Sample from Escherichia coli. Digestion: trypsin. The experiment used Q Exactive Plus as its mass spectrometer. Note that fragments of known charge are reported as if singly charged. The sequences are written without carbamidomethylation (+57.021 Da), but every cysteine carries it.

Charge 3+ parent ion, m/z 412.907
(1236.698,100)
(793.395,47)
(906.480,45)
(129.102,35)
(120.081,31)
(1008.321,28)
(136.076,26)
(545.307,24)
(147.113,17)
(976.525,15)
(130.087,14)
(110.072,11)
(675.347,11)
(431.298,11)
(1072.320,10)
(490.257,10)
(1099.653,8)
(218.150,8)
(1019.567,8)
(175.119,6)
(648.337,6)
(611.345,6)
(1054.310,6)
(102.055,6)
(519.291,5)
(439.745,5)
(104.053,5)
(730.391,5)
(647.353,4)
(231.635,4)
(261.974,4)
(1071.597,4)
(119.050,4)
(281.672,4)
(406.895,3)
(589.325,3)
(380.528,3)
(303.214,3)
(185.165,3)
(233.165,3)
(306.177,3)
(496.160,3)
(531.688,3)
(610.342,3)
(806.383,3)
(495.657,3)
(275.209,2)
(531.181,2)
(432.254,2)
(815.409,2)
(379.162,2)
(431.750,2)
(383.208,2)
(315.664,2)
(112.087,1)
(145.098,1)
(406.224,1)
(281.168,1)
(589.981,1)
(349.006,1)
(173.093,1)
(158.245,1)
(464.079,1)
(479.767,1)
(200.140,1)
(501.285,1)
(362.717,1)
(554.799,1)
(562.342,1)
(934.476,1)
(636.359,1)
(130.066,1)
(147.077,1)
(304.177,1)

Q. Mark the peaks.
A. 102.055 [imm(E)], 110.072 [imm(H)], 112.087 [imm(R-NH3)], 129.102 [y1-H2O], 130.087 [y1-NH3], 147.113 [y1], 200.140 [y2-H2O], 218.150 [y2], 501.285 [b9-H2O^2+], 793.395 [b7], 906.480 [b8], 1019.567 [b9], 1099.653 [y10]

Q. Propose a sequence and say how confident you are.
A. HVREAAEILAK
Conf.: near certain

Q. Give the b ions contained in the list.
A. b7, b8 and b9.

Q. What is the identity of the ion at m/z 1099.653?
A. The peak at m/z 1099.653 is assigned to y10, which represents the last 10 residues (VREAAEILAK), charge 1+.

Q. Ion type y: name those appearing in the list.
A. y1, y2 and y10.

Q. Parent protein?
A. Pyruvate dehydrogenase E1 component (aceE, P0AFG9), residues 738 to 748.